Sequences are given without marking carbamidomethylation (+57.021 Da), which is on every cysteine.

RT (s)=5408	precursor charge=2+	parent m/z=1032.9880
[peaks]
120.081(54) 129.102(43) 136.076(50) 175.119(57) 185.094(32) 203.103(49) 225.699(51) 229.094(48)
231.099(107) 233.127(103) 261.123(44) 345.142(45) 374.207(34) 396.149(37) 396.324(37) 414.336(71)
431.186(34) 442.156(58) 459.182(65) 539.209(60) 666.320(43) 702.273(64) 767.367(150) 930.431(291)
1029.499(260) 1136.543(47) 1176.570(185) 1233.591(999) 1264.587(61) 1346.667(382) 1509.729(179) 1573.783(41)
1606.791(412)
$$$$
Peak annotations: 175.119 [y1], 666.320 [y5], 767.367 [y6], 930.431 [y7], 1029.499 [y8], 1176.570 [y9], 1233.591 [y10], 1346.667 [y11], 1509.729 [y12], 1606.791 [y13], 231.099 [b2], 345.142 [b3], 459.182 [b4], 442.156 [b4-NH3], 539.209 [b5-NH3], 702.273 [b6-NH3], 203.103 [a2], 431.186 [a4], 229.094 [internal NN], 233.127 [internal PY-CO], 261.123 [internal PY], 374.207 [internal PYL], 120.081 [imm F], 136.076 [imm Y]
Putative IDs:
1) TENNPYLGFVYTSFQER, 99%
Molecular formula: C94H133N23O30
Calculated mass: 2063.9589 Da
Precursor error: +1.2 ppm
Share of listed intensity explained: 90%
Bond coverage: 12 of 16
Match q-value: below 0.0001
Taxon: Solanum lycopersicum
Observed mass: 2063.961 Da
Order not shown by the fragments: T1-E2, S13-E16

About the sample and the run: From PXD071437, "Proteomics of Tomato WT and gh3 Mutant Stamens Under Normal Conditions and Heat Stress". Origin (species): Solanum lycopersicum. Recorded for this sample: strain: Micro-Tom; material: stamens from 10 mm floral buds. Protein cleavage by trypsin. Note that the instrument was Q Exactive.